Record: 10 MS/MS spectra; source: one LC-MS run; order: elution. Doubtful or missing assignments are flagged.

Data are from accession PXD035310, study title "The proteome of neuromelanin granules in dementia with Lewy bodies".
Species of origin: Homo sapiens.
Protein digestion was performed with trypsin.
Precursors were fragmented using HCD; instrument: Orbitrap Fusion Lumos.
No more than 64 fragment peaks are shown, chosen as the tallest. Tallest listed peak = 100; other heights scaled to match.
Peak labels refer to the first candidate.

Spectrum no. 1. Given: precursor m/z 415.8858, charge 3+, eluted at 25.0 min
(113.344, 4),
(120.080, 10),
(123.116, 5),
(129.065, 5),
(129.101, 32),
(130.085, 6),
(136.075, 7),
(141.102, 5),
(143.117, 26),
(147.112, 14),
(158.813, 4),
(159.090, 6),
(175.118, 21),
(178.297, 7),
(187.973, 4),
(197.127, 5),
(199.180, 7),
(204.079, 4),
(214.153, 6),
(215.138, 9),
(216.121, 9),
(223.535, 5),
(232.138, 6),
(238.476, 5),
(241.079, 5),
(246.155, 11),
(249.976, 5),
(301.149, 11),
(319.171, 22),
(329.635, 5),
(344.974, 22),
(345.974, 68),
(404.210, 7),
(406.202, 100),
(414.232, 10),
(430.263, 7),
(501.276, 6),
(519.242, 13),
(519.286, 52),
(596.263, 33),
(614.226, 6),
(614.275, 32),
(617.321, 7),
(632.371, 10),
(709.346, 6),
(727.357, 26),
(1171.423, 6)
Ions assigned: 175.118 -> y1 | 232.138 -> y2 | 319.171 -> y3 | 406.202 -> y4 | 519.286 -> y5 | 632.371 -> y6 | 301.149 -> b2 | 614.275 -> b5 | 727.357 -> b6 | 501.276 -> y5-18 | 596.263 -> b5-18 | 709.346 -> b6-18 | 197.127 -> internal TL-18 | 215.138 -> internal TL
Top hit: KD[Carbamidomethyl]DPTLLSSGR (about even); else [Carbamidomethyl]-KDDPTLLSSGR (less likely)

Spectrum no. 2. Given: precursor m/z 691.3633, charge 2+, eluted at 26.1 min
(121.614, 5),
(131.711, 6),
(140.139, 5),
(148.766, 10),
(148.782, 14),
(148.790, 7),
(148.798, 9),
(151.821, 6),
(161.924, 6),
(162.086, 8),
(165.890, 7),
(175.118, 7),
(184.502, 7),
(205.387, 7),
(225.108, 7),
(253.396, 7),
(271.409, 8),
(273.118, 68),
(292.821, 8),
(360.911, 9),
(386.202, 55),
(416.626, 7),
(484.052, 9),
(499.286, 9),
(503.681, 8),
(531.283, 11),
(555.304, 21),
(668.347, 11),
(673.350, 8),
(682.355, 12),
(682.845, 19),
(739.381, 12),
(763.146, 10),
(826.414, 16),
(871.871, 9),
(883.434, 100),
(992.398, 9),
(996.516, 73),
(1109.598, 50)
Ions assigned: 175.118 -> y1 | 531.283 -> y4 | 668.347 -> y5 | 739.381 -> y6 | 826.414 -> y7 | 883.434 -> y8 | 996.516 -> y9 | 1109.598 -> y10 | 555.304 -> y10^2+ | 273.118 -> b2 | 386.202 -> b3 | 499.286 -> b4 | 682.355 -> precursor-18^2+ | 682.845 -> precursor-17^2+
Top hit: [Carbamidomethyl]-SQLLGSAHEVQR (about even)

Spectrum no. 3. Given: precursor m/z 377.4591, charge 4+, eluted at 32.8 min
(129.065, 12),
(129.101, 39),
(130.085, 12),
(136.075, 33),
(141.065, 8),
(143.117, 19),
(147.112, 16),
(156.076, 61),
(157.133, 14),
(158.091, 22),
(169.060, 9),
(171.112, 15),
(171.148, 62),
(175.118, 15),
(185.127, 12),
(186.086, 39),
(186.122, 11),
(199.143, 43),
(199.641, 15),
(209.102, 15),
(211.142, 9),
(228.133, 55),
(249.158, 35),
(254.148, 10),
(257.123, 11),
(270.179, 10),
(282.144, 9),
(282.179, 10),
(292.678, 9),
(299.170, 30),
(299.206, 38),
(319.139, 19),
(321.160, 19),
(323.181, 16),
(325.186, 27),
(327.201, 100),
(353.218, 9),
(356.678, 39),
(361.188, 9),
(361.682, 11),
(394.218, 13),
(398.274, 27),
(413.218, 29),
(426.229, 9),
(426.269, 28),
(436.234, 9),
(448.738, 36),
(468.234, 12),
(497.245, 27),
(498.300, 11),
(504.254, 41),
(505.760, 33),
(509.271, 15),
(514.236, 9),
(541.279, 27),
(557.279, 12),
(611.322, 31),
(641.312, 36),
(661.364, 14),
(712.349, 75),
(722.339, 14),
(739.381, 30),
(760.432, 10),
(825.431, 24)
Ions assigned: 156.076 -> y1 | 319.139 -> y2 | 504.254 -> y3 | 641.312 -> y4 | 321.160 -> y4^2+ | 712.349 -> y5 | 356.678 -> y5^2+ | 825.431 -> y6 | 413.218 -> y6^2+ | 448.738 -> y7^2+ | 505.760 -> y8^2+ | 541.279 -> y9^2+ | 361.188 -> y9^3+ | 199.143 -> b2 | 270.179 -> b3 | 327.201 -> b4 | 426.269 -> b5 | 497.245 -> y8-17^2+ | 171.148 -> a2 | 299.206 -> a4 | 398.274 -> a5 | 129.065 -> internal AG | 143.117 -> internal VA-28 | 157.133 -> internal AL-28 | 158.091 -> internal AN-28 | 171.112 -> internal VA | 185.127 -> internal AL | 186.086 -> internal AN | 209.102 -> internal AH | 228.133 -> internal VAG | 257.123 -> internal ANA | 299.170 -> internal NAL | 323.181 -> internal HK[Carbamidomethyl] | 394.218 -> internal AHK[Carbamidomethyl] | 557.279 -> internal AHK[Carbamidomethyl]Y | 136.075 -> immonium Y
Top hit: VVAGVANALAHK[Carbamidomethyl]YH (more likely than not); else VVAGVANALAH[Carbamidomethyl]KYH (less likely)

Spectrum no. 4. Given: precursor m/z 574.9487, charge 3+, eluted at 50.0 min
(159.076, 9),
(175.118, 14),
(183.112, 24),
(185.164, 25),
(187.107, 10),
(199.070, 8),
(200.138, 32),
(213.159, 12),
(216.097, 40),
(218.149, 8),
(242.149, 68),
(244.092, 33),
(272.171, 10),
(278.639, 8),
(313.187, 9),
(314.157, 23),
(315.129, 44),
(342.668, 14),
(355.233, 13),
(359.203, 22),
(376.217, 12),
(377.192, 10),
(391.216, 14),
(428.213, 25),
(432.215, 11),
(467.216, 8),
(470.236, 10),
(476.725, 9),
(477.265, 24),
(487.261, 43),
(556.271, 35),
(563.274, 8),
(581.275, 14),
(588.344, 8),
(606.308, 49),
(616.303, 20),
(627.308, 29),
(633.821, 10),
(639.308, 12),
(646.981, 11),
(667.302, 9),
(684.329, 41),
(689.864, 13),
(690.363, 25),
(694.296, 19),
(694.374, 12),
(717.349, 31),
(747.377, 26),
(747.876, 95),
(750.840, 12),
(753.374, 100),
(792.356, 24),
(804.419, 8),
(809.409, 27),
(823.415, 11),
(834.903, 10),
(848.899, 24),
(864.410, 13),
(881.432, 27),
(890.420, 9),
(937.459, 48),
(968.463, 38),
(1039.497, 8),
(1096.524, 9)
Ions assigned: 218.149 -> y2 | 376.217 -> y4 | 477.265 -> y5 | 606.308 -> y6 | 753.374 -> y7 | 377.192 -> y7^2+ | 881.432 -> y8 | 968.463 -> y9 | 1039.497 -> y10 | 1096.524 -> y11 | 470.236 -> y14^3+ | 244.092 -> b2 | 315.129 -> b3 | 428.213 -> b4 | 556.271 -> b5 | 627.308 -> b6 | 684.329 -> b7 | 200.138 -> y2-18 | 864.410 -> y8-17 | 432.215 -> y8-18^2+ | 639.308 -> y13-18^2+ | 667.302 -> b7-17 | 216.097 -> a2 | 159.076 -> internal AS | 242.149 -> internal LQ | 313.187 -> internal ALQ
Top hit: [Carbamidomethyl]-ADALQAGASQFETSAAK (more likely than not); else AD[Carbamidomethyl]ALQAGASQFETSAAK (less likely)

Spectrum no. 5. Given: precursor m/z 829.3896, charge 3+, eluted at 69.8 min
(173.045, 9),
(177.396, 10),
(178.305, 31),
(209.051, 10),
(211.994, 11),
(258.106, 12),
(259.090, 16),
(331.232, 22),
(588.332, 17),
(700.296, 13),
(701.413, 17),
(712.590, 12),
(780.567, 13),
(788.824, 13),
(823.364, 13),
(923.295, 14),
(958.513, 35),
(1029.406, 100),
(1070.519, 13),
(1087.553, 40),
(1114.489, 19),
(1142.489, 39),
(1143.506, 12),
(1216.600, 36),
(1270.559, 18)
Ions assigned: 331.232 -> y3 | 588.332 -> y5 | 701.413 -> y6 | 958.513 -> y8 | 1087.553 -> y9 | 1216.600 -> y10 | 1029.406 -> b10 | 1142.489 -> b11 | 1114.489 -> a11 | 258.106 -> internal QE | 259.090 -> internal EE
Top hit: [Carbamidomethyl]-VPGQGSSEDDLQEEEQIEQAIK (less likely)

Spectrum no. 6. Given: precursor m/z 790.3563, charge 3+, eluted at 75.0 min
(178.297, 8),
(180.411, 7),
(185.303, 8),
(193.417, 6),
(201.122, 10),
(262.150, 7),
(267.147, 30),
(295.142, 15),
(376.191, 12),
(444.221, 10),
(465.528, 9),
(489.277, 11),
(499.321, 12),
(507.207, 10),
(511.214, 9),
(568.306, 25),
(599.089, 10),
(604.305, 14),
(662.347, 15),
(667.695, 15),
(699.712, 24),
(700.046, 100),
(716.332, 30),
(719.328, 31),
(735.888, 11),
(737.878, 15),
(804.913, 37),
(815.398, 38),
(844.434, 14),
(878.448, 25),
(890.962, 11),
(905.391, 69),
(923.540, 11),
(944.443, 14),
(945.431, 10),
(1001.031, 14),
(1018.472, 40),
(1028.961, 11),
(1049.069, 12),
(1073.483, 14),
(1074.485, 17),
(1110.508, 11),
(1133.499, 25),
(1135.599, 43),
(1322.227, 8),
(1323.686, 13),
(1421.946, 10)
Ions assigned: 262.150 -> y2 | 376.191 -> y3 | 489.277 -> y4 | 604.305 -> y5 | 719.328 -> y6 | 905.391 -> y8 | 1018.472 -> y9 | 1133.499 -> y10 | 444.221 -> b3 | 716.332 -> b6 | 815.398 -> b7 | 944.443 -> b8 | 1073.483 -> b9 | 507.207 -> internal YDLD | 1074.485 -> b9 M+1
Top hit: [Carbamidomethyl]-VWTSGQVEEYDLDADDINSR (more likely than not)

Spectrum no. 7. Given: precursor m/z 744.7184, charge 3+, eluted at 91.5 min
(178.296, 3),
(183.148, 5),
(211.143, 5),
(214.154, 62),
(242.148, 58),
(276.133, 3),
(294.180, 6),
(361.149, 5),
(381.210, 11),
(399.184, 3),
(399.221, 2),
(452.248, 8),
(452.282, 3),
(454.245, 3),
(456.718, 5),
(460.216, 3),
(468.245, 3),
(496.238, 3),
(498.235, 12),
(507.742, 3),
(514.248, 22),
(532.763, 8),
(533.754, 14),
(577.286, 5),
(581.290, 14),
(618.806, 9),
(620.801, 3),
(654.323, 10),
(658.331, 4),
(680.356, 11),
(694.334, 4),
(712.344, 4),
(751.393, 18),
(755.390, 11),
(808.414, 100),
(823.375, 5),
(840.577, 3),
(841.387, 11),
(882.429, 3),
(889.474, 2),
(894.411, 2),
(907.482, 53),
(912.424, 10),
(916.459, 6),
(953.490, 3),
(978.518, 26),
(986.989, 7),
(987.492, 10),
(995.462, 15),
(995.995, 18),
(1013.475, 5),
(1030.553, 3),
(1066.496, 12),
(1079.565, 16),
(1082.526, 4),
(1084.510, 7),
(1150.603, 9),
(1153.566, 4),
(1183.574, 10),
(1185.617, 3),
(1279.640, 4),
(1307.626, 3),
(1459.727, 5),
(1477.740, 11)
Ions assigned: 294.180 -> y2 | 381.210 -> y3 | 452.248 -> y4 | 581.290 -> y5 | 680.356 -> y6 | 751.393 -> y7 | 808.414 -> y8 | 907.482 -> y9 | 454.245 -> y9^2+ | 978.518 -> y10 | 1079.565 -> y11 | 1150.603 -> y12 | 1279.640 -> y13 | 1477.740 -> y15 | 995.995 -> y20^2+ | 242.148 -> b2 | 452.282 -> b4 | 755.390 -> b7 | 953.490 -> b9 | 1082.526 -> b10 | 1153.566 -> b11 | 889.474 -> y9-18 | 1459.727 -> y15-18 | 986.989 -> y20-18^2+ | 214.154 -> a2 | 183.148 -> internal PI-28 | 211.143 -> internal PI | 399.184 -> internal PTEA | 399.221 -> internal PITS | 514.248 -> internal PITSD | 987.492 -> y20-18^2+ M+1
Top hit: [Carbamidomethyl]-LAPITSDPTEATAVGAVEASFK (more likely than not)

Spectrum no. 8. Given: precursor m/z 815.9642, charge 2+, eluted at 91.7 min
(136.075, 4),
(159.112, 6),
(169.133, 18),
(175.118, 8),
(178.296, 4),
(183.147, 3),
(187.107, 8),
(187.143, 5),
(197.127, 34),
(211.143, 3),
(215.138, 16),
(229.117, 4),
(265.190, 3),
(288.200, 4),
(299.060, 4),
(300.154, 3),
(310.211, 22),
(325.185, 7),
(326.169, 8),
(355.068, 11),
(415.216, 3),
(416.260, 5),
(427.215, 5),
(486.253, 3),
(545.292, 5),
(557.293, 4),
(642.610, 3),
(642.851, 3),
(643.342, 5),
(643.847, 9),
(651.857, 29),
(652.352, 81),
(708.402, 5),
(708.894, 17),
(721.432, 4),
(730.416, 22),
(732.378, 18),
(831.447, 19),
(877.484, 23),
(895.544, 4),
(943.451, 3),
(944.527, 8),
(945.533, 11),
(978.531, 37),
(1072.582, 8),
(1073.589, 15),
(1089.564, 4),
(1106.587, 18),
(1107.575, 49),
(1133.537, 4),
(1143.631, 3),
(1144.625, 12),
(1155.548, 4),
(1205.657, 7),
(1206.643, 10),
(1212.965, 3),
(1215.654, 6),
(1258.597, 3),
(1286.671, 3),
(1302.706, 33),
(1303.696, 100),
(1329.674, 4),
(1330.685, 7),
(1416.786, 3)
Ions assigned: 175.118 -> y1 | 288.200 -> y2 | 416.260 -> y3 | 730.416 -> y6 | 877.484 -> y7 | 978.531 -> y8 | 1107.575 -> y9 | 1206.643 -> y10 | 1303.696 -> y11 | 652.352 -> y11^2+ | 1416.786 -> y12 | 708.894 -> y12^2+ | 215.138 -> b2 | 1215.654 -> b11 | 1089.564 -> y9-18 | 1286.671 -> y11-17 | 643.342 -> y11-18^2+ | 197.127 -> b2-18 | 310.211 -> b3-18 | 187.143 -> a2 | 183.147 -> internal IP-28 | 211.143 -> internal IP | 229.117 -> internal VQ[Deamidated] | 326.169 -> internal PVQ[Deamidated] | 427.215 -> internal PVQ[Deamidated]T
Top hit: ITIPVQ[Deamidated]TFSNLQIR (almost certain)

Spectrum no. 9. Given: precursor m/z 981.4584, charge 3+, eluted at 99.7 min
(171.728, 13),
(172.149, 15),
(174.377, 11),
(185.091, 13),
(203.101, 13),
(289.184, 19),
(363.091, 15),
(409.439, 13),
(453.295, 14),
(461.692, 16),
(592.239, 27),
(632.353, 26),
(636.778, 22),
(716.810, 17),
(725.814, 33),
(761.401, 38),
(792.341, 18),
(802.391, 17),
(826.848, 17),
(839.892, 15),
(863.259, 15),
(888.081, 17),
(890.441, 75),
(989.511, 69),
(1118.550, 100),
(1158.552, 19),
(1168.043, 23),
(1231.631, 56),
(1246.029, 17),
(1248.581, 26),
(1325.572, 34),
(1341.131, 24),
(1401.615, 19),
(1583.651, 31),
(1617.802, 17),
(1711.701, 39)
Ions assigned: 289.184 -> y3 | 632.353 -> y6 | 761.401 -> y7 | 890.441 -> y8 | 989.511 -> y9 | 1118.550 -> y10 | 1231.631 -> y11 | 1617.802 -> y14 | 1248.581 -> y21^2+ | 1325.572 -> b11 | 1583.651 -> b13 | 792.341 -> b13^2+ | 1711.701 -> b14 | 1158.552 -> y20-17^2+ | 592.239 -> b5-18 | 185.091 -> internal PS
Top hit: [Formyl]-SFPSYYTSHVQEEQIEVEETIEAAK (less likely); else S[Formyl]FPSYYTSHVQEEQIEVEETIEAAK (less likely); else SFPS[Formyl]YYTSHVQEEQIEVEETIEAAK (less likely)

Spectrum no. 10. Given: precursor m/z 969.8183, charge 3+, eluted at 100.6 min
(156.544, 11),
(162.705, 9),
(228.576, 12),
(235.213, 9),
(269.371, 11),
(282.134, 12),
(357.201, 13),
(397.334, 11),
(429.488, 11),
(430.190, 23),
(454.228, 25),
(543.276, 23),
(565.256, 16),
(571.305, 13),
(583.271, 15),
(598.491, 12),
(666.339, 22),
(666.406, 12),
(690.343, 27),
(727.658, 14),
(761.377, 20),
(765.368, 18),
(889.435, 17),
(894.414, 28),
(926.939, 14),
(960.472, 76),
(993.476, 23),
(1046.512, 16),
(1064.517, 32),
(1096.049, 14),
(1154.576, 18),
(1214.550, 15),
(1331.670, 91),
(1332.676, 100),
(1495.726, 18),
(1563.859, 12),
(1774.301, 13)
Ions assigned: 565.256 -> y5 | 765.368 -> y7 | 894.414 -> y8 | 993.476 -> y9 | 1064.517 -> y10 | 1331.670 -> y13 | 666.339 -> y13^2+ | 430.190 -> b4 | 543.276 -> b5 | 690.343 -> b6 | 761.377 -> b7 | 889.435 -> b8 | 960.472 -> b9 | 1046.512 -> y10-18 | 454.228 -> internal PVEQ | 1332.676 -> y13 M+1
Top hit: [Carbamidomethyl]-VSGELFAQAPVEQYPGIAVETVTDSSR (more likely than not)